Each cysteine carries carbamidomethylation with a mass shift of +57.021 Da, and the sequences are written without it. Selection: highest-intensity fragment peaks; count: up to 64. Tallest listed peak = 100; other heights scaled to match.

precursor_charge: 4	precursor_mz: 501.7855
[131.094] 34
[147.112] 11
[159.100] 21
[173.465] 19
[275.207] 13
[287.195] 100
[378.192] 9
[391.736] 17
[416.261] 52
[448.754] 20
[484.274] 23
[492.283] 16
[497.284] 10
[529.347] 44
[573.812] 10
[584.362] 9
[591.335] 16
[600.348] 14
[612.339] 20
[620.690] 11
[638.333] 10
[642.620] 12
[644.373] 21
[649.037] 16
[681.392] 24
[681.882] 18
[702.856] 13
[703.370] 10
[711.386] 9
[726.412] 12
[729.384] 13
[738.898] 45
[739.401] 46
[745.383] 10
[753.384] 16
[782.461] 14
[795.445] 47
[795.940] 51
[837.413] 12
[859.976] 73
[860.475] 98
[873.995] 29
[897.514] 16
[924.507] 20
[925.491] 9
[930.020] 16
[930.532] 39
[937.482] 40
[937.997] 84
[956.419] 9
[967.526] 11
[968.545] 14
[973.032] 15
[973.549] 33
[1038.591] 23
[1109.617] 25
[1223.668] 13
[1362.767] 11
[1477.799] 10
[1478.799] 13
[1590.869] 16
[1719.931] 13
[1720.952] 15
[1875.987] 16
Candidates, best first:
* ELRIDVPPTANTPTPVRK - 0.99
Modifications: none | Theoretical neutral mass: 2003.1164 Da | Explained intensity: 59% | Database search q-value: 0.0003 | Protein match: Arf-GAP with GTPase, ANK repeat and PH domain-containing protein 1 (Agap1, Q8BXK8) | Position in protein: 292-309 | Measured neutral mass: 2003.113 Da | Residues the ladder does not order: L2-R3, V6-T9, T12-P13, T14-V16
Marked peaks: 131.09 = z1+ | 147.11 = y1+ | 287.20 = z2+ | 391.74 = z7++ | 416.26 = c3+ | 448.75 = z8++ | 484.27 = z9++ | 529.35 = c4+ | 584.36 = z5+ | 612.34 = c11++ | 644.37 = c5+ | 681.39 = z13++ | 711.39 = c13++ | 738.90 = z14++ | 739.40 = z14++ M+1 | 782.46 = z7+ | 795.45 = z15++ | 795.94 = z15++ M+1 | 859.98 = c16++ | 860.48 = c16++ M+1 | 897.51 = z8+H+ | 930.02 = z17++ | 967.53 = z9+ | 968.55 = z9+H+ | 1038.59 = c9+ | 1109.62 = c10+ | 1223.67 = c11+ | 1362.77 = z13+H+ | 1477.80 = z14+H+ | 1478.80 = z14+H+ M+1

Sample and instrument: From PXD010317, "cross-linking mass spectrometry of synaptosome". Derived from Mus musculus. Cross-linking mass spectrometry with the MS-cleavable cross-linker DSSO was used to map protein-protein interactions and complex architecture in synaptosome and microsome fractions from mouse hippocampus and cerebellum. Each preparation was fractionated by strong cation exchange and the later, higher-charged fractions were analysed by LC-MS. The sample: run type: fraction series; strain: C57BL/6; material: hippocampus; extract: synaptosome fraction; treatment: DSSO cross-linking; fraction: SCX fraction 17. Cleavage enzyme: trypsin. Instrument: LTQ Orbitrap Elite, ETD.